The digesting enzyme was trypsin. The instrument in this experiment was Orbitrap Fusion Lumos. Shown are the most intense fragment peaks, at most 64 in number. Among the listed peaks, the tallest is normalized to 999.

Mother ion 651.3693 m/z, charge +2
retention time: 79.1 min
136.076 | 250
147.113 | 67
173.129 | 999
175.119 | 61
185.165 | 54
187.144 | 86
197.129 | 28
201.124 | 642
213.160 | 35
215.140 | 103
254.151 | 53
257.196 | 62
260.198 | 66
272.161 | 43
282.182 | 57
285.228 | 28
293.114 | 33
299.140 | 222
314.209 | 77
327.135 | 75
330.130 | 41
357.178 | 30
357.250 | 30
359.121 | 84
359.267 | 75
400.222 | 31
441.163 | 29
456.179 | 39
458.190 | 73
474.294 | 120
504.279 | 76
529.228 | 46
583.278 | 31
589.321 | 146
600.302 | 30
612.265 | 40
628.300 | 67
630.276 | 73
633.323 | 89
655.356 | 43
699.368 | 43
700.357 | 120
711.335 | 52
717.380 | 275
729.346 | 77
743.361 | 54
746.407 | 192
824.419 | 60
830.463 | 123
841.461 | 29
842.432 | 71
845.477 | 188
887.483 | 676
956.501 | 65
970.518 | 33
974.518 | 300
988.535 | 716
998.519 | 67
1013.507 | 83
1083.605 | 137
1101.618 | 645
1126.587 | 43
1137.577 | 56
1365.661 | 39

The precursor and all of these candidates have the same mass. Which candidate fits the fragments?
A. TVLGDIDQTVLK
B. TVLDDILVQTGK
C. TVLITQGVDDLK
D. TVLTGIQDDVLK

Answer: D (TVLTGIQDDVLK).

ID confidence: very high, 99%
Peak assignments: y(1)+ = 147.11 | a(2)+ = 173.13 | internal VL-CO = 185.17 | internal LT-CO = 187.14 | internal LT-H2O = 197.13 | b(2)+ = 201.12 | internal VL = 213.16 | internal LT = 215.14 | internal LTG-H2O = 254.15 | y(2)+ = 260.20 | internal LTG = 272.16 | b(3)+ = 314.21 | internal DDV = 330.13 | internal IQD = 357.18 | internal QDD = 359.12 | y(3)+ = 359.27 | internal TGIQ = 400.22 | internal QDDV = 458.19 | y(4)+ = 474.29 | y(5)+ = 589.32 | y(6)-H2O+ = 699.37 | y(6)-NH3+ = 700.36 | y(6)+ = 717.38 | y(7)+ = 830.46 | y(8)+ = 887.48 | y(9)-H2O+ = 970.52 | y(9)+ = 988.54 | y(10)-H2O+ = 1083.61 | y(10)+ = 1101.62
Probably co-isolated: YYEVLESIER [z=2] - y(1)+ = 175.12 | b(2)+ = 327.14 | b(3)+ = 456.18 | y(4)+ = 504.28 | y(5)+ = 633.32 | y(6)+ = 746.41 | y(7)+ = 845.48 | y(8)+ = 974.52 | y(9)+ = 1137.58